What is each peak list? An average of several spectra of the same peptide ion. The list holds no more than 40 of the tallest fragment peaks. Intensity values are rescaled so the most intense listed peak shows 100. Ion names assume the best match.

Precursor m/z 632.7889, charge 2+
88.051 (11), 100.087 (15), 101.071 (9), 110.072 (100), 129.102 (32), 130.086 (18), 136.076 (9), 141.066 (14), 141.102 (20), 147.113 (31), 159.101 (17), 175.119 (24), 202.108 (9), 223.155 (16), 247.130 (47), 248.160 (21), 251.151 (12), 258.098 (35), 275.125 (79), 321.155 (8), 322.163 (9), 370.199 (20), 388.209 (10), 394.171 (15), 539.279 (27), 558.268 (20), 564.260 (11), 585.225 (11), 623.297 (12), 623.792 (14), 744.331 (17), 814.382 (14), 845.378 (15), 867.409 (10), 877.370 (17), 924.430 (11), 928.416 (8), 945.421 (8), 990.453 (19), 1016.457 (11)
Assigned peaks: 175.119 y(1); 877.370 y(7); 990.453 y(8); 564.260 y(9)^2+; 275.125 b(2); 388.209 b(3); 370.199 b(3)-H2O; 247.130 a(2); 223.155 internal HI-CO; 251.151 internal HI; 110.072 immonium H; 136.076 immonium Y
Suggested sequence: HHITADGYY(+31.99)R
Confidence: 90%
PTMs: dioxidation on Y9
Elemental formula: C55H77N17O18
Monoisotopic mass: 1263.5632 Da
Source protein: Large ribosomal subunit protein bL32 (rpmF, P0A7N4)
Protein's organism: Escherichia coli
Order not fixed by the main ion series: T4-Y9

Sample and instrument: Source species: Escherichia coli. Fragmentation used: HCD.